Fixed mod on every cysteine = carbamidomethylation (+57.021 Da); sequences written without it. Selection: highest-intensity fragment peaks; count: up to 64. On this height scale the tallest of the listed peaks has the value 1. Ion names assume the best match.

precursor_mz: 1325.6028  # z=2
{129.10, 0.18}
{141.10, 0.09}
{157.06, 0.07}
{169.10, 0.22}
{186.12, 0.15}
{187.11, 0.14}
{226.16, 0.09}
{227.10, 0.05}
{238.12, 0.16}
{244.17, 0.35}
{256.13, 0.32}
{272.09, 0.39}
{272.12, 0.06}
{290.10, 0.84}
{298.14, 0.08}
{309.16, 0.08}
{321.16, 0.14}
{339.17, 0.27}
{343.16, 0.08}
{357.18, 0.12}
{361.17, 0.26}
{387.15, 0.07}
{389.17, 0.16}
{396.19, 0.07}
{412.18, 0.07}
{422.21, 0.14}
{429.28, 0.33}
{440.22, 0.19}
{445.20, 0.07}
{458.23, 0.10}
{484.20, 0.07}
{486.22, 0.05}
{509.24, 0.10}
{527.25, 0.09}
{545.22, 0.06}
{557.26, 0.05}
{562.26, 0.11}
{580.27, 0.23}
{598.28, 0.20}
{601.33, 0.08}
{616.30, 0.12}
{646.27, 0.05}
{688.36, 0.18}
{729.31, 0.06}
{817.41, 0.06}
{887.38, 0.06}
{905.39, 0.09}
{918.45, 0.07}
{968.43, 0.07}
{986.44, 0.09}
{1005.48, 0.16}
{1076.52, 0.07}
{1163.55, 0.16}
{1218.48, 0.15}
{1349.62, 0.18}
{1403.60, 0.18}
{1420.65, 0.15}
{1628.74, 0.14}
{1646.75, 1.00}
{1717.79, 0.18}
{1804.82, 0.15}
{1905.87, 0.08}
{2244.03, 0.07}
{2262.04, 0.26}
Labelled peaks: y1-H2O at 129.10, internal PA-CO at 141.10, b2-H2O at 157.06, internal PA at 169.10, internal GK at 186.12, y2-H2O at 226.16, internal PE at 227.10, internal PAS-H2O at 238.12, y2 at 244.17, internal PAS at 256.13, b3-H2O at 272.09, b3 at 290.10, internal APE at 298.14, internal PAST at 357.18, a4 at 361.17, internal EAGE at 387.15, b4 at 389.17, y4 at 429.28, internal PEAGE at 484.20, b5 at 486.22, b6 at 557.26, y6 at 601.33, y7 at 688.36, y8 at 817.41, y9 at 918.45, b11-H2O at 986.44, y10 at 1005.48, y11 at 1076.52, y12 at 1163.55, y14 at 1349.62, y15 at 1420.65, y17-H2O at 1628.74, y17 at 1646.75, y18 at 1717.79, y19 at 1804.82, y20 at 1905.87, y24-H2O at 2244.03, y24 at 2262.04
Proposed sequence: SSDVPASTTSAPEAGESASTESGDGKPK
Reliability: secure
Next best: -
Precursor mass error: +0.8 ppm
Share of listed intensity explained: 71%
Protein: UV excision repair protein RAD23 (LOC118267122, A0A2H1W996)
Protein positions: 78-105
Observed mass: 2649.191 Da

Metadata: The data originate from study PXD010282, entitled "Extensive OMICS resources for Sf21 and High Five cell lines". The study covers Spodoptera frugiperda and Trichoplusia ni. Sample details: strain: Sf21; material: cells; extract: tryptic peptides, high pH reversed-phase prefractionated; method: MaxQuant Andromeda peak list, HCD FTMS. For digestion, trypsin was used. Note that fragments of known charge are reported as if singly charged.